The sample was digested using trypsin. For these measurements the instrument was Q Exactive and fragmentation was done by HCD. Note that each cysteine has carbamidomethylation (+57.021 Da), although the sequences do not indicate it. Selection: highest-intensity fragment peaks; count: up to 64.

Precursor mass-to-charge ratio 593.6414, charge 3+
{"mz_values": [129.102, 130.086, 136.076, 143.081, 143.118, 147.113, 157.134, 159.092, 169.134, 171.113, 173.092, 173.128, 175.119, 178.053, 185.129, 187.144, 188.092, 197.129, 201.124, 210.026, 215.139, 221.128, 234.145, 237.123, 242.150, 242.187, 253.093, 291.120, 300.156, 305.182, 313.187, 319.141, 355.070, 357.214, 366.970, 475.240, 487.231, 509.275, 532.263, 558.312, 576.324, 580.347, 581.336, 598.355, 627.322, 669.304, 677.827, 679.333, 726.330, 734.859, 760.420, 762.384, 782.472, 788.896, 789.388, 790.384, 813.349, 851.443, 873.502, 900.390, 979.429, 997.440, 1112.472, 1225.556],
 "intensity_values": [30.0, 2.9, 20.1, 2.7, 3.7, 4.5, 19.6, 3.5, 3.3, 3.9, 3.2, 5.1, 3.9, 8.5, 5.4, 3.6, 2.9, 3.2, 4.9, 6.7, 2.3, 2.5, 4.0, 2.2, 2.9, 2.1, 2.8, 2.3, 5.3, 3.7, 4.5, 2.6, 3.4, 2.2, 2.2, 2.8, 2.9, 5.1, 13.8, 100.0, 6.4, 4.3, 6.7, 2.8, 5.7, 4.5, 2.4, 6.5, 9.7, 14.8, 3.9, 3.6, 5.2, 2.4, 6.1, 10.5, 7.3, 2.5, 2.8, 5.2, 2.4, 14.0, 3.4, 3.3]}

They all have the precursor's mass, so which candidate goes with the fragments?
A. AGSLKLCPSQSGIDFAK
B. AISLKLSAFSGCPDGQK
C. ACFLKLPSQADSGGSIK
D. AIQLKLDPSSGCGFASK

D.

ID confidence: 99%
Assigned peaks: y1-18 129.102, a2 157.134, y10 997.440, y7 726.330, y8 813.349, y15-17^2 789.388, b12-17^2 627.322, b2 185.129, b7 782.472, y9 900.390, y5 509.275, b3 313.187, y1 147.113, y6 669.304, y2 234.145, y3 305.182, y11 1112.472, y12 1225.556, y1-17 130.086, y10-18 979.429, y15-18^2 788.896, int(KLD) 357.214